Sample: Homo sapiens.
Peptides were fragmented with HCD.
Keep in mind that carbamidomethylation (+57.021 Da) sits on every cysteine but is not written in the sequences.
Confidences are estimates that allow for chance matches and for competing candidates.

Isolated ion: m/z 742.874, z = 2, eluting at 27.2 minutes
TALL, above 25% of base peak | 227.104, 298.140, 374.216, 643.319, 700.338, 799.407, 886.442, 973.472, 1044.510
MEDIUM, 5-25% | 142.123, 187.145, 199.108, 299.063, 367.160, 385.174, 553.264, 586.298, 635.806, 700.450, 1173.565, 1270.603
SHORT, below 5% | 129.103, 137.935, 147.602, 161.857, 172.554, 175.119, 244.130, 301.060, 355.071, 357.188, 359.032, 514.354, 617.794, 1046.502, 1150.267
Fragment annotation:
ion	m/z
y7	700.338
int(PE)	227.104
int(PEA)	298.140
y10	973.472
y9	886.442
y8	799.407
y6	643.319
y11	1044.510
y3	374.216
int(TP)	199.108
y13^2+	635.806
int(PEAS)	385.174
y13	1270.603
y5	586.298
y12	1173.565
a2	187.145
y1	175.119
y3-17	357.188
int(SVG)	244.130
ID: LTPEASSVGGPDQAR (99%)
Modifications: none; Chemical formula: C61H101N19O24; Calculated monoisotopic mass: 1483.7267 Da; Share of listed intensity explained: 84%; Backbone bonds with an ion: 11 of 14; Protein match: Ciliated left-right organizer ZP-N domains-containing protein (CIROZ, Q8N9H9); Location: 718-732; Measured neutral mass: 1483.733 Da; Order taken from the database: L1-T2, P11-D12, Q13-A14